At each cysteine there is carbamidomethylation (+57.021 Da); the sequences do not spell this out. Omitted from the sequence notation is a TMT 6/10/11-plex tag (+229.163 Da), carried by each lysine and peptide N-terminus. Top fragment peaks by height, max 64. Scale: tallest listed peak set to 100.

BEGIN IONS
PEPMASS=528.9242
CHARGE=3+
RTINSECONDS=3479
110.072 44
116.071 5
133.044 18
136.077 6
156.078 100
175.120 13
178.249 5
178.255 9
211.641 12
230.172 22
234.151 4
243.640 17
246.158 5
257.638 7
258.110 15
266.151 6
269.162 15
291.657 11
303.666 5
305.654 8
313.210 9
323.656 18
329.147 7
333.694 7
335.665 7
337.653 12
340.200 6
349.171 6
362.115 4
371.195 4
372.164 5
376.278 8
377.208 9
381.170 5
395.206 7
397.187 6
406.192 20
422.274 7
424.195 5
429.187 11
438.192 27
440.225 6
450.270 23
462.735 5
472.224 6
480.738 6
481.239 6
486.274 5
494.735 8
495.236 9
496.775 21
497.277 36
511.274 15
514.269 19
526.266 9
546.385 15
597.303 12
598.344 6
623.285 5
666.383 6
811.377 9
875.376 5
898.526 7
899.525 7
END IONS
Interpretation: M[Oxidation]HCSNLAADALH
Est. probability: 98%
Alternatives: none
Molecular formula: C62[13C]4H106N19[15N]O21S2
Precursor error: +7.6 ppm
Share of listed intensity explained: 55%
Backbone bonds with an ion: 10 of 11
Protein: FeS cluster assembly scaffold protein NifU (Dhaf_3580, B8FQR0)
Organism: Desulfitobacterium hafniense
Measured neutral mass: 1583.751 Da
Order taken from the database: A8-D9
Matched peaks: [(110.072, "imm H"), (133.044, "imm C(cam)"), (156.078, "y1"), (230.172, "whole tag"), (257.638, "b2(2+)"), (258.110, "AAD internal"), (269.162, "y2"), (329.147, "AADA internal"), (337.653, "b3(2+)"), (340.200, "y3"), (362.115, "CSN internal"), (371.195, "LAAD internal"), (372.164, "b4-H2O(2+)"), (377.208, "b1"), (381.170, "b4(2+)"), (429.187, "b5-H2O(2+)"), (438.192, "b5(2+)"), (450.270, "b2-CH4SO"), (486.274, "a2"), (494.735, "b6(2+)"), (495.236, "b6(2+) isotope"), (514.269, "b2"), (526.266, "y5"), (597.303, "y6"), (623.285, "b9(2+)"), (811.377, "b5-CH4SO"), (875.376, "b5")]

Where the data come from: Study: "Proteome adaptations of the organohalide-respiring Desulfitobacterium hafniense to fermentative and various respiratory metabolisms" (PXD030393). The sample originates from Desulfitobacterium hafniense DCB-2. For digestion, trypsin was used. How were the spectra acquired? On Orbitrap Fusion Lumos, using HCD.